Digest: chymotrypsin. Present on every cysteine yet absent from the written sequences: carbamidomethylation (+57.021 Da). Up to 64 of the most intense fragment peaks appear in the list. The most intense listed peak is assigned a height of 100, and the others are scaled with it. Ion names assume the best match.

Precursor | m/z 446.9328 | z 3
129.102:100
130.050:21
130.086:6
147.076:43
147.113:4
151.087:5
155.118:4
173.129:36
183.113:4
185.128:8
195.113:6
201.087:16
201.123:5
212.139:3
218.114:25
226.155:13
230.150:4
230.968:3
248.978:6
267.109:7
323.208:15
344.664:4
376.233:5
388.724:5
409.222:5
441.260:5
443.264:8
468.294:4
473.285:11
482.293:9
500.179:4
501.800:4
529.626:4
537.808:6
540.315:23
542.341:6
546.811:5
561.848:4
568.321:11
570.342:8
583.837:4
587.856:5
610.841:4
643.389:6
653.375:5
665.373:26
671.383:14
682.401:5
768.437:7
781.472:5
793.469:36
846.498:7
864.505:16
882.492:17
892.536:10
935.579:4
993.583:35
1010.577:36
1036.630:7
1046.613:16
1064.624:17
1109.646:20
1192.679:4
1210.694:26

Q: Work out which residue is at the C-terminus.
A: Glutamine, symbol Q.

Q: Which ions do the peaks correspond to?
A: 147.076 y(1), 1010.577 y(9), 993.583 b(9), 1210.694 y(11), 218.114 y(2), 540.315 y(5), 130.050 y(1)-NH3, 1109.646 y(10), 882.492 y(8), 201.087 y(2)-NH3, 323.208 int PPK, 443.264 y(4), 441.260 precursor-NH3+++, 781.472 b(7)-H2O, 546.811 y(10)-NH3++, 587.856 b(11)-H2O++, 230.150 b(2), 1192.679 y(11)-H2O, 212.139 b(2)-H2O

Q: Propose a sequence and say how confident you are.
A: KTVKGREPPKAQ 99%